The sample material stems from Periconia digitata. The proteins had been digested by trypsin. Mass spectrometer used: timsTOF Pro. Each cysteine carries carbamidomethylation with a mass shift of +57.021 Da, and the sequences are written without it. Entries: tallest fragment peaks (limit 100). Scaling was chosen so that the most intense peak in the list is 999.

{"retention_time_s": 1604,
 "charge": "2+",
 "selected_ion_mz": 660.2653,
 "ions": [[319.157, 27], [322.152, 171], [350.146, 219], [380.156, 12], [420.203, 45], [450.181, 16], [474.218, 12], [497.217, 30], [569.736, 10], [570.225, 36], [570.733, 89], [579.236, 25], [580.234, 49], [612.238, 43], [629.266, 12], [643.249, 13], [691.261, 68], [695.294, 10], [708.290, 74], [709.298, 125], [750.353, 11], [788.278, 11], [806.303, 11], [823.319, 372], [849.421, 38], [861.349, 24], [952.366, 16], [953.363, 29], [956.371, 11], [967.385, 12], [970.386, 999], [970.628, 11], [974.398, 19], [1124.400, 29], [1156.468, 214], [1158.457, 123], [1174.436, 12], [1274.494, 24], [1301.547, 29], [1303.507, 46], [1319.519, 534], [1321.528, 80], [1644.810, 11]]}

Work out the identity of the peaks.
[(319.157, "y3"), (322.152, "a2"), (350.146, "b2"), (420.203, "y4"), (497.217, "b3"), (569.736, "y9-H2O++"), (570.225, "y9-NH3++"), (580.234, "y5"), (612.238, "b4"), (691.261, "y6-NH3"), (708.290, "y6"), (806.303, "y7-NH3"), (823.319, "y7"), (952.366, "y8-H2O"), (953.363, "y8-NH3"), (970.386, "y8"), (1156.468, "y9"), (1319.519, "precursor")]

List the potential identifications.
YWFDQCTGDK 99%

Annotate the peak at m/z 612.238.
Peak m/z 612.238 -> b4: the first 4 residues (YWFD), charge 1+.

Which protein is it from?
FAD-binding FR-type domain-containing protein (PDIGIT_LOCUS5382, A0A9W4XKY4), residues 101 to 110.